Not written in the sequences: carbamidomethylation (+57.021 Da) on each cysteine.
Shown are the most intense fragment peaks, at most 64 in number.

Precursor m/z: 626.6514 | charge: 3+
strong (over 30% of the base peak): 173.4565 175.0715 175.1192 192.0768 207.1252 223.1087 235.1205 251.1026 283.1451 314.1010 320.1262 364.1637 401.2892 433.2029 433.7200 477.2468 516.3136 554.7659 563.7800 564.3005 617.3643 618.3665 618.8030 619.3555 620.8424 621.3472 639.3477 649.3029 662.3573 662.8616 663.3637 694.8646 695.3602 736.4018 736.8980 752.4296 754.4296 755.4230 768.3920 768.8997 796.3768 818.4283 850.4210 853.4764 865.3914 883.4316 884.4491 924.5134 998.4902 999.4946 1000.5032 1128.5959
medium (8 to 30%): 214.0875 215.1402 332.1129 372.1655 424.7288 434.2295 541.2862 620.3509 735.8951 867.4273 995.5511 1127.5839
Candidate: [+26.0157]-AHEIGDFSAATLSNYKK
Probability: 0.85
Other candidates: none of these [0.15]
PTMs: an acetaldehyde adduct on the N-terminus
Theoretical neutral mass: 1876.9319 Da
Error: +0.2 ppm
Bonds covered: 10 of 16
Organism: Fusobacterium nucleatum
Peak assignments: a2 (207.1252), b2 (235.1205), internal GDF (320.1262), b3 (364.1637), b8-18^2 (433.2029), b4 (477.2468), b11-18^2 (554.7659), y5-18 (621.3472), y5 (639.3477), b6 (649.3029), y6 (752.4296), b7 (796.3768), y7 (853.4764), b8-18 (865.3914), y8 (924.5134), y9 (995.5511)

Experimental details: Sample origin: Fusobacterium nucleatum subsp. nucleatum ATCC 23726. Sample details: strain: ATCC 23726. Proteolysis was carried out with trypsin. Fragmentation: HCD; instrument: Orbitrap Fusion.